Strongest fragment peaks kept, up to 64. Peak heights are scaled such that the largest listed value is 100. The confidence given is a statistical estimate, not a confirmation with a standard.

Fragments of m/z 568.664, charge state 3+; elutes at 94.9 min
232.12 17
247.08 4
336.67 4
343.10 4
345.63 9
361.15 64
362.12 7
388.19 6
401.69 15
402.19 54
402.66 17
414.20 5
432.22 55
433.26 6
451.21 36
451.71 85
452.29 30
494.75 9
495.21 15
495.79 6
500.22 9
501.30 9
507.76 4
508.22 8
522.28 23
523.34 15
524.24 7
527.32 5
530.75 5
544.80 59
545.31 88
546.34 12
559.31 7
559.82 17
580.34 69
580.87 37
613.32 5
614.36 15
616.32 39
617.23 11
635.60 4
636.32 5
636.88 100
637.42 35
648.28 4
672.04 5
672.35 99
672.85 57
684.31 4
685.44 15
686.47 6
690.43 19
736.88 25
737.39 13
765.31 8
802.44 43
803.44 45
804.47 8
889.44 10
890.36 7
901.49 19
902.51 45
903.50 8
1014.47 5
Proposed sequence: (tmtpro)-GQSLIVWAIAEGR
ID confidence: 99%
Competing matches: nothing close
Monoisotopic mass: 1702.9691 Da
Explained intensity: 62%
Bonds covered: 9 of 12
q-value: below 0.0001
Precursor neutral mass: 1702.970 Da
Order taken from the database: Q2-L4, G12-R13
Identified fragments:
232.12 17 y2
247.08 4 ?
336.67 4 ?
343.10 4 y3-H2O
345.63 9 ?
361.15 64 y3
362.12 7 ?
388.19 6 ?
401.69 15 ?
402.19 54 y7²⁺
402.66 17 ?
414.20 5 y4-H2O
432.22 55 y4
433.26 6 y4 iso1
451.21 36 y8²⁺
451.71 85 ?
452.29 30 ?
494.75 9 ?
495.21 15 ?
495.79 6 ?
500.22 9 ?
501.30 9 ?
507.76 4 y9²⁺
508.22 8 ?
522.28 23 ?
523.34 15 ?
524.24 7 ?
527.32 5 y5-H2O
530.75 5 ?
544.80 59 b7²⁺
545.31 88 y5
546.34 12 y5 iso1
559.31 7 b3-H2O
559.82 17 ?
580.34 69 b8²⁺
580.87 37 ?
613.32 5 ?
614.36 15 ?
616.32 39 y6
617.23 11 y6 iso1
635.60 4 ?
636.32 5 ?
636.88 100 b9²⁺
637.42 35 ?
648.28 4 ?
672.04 5 y12²⁺
672.35 99 ?
672.85 57 b10²⁺
684.31 4 ?
685.44 15 ?
686.47 6 ?
690.43 19 b4
736.88 25 b11²⁺
737.39 13 ?
765.31 8 ?
802.44 43 y7
803.44 45 b5
804.47 8 b5 iso1
889.44 10 ?
890.36 7 ?
901.49 19 y8
902.51 45 b6
903.50 8 b6 iso1
1014.47 5 y9

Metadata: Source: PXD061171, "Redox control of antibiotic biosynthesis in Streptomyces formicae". The sample was obtained from Streptomyces formicae. Sample conditions: material: whole-cell biomass; medium: SFM agar; time: 5 days growth. Cleaved with trypsin. These are CID spectra acquired on Orbitrap Eclipse. Fragment masses are of low resolution, good to about 0.5 m/z.